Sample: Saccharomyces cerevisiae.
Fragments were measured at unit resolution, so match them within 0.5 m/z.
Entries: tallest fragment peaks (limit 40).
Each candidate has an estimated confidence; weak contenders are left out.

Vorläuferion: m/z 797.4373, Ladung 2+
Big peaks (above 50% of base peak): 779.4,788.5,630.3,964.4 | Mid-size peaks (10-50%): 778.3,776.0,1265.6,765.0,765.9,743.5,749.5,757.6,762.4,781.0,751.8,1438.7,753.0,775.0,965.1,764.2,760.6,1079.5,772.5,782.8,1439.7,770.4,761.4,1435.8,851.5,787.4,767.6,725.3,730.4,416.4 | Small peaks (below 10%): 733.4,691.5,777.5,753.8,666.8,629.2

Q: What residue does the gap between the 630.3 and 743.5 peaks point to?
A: For a gap of 113.2, the match is leucine or isoleucine (L/I), with residue mass 113.1.

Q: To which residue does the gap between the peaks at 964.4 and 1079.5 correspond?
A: The distance between the peaks is 115.1, which fits the residue mass of aspartate (D), 115.0.

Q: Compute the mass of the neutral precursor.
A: Neutral mass: 1592.860 Da; formula: (m/z − 1.00728) × 2.

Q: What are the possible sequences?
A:
#1 (tmt)-VSVDIC(cam)NNSK(tmt) (confident, 99%)

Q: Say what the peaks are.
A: y4 691.5 | y5 851.5 | y6 964.4 | y7 1079.5 | y9 1265.6 | b2 416.4 | b4 630.3 | b5 743.5 | b5-H2O 725.3 | precursor-H2O++ 788.5

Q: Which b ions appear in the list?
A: b2, b4 and b5.

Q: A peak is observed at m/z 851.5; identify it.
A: The peak at m/z 851.5 is the ion y5, which here means the last 5 residues (CNNSK), charge 1+.

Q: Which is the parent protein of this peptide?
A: Proteasome component ECM29 (ECM29, P38737), residues 1735 to 1744.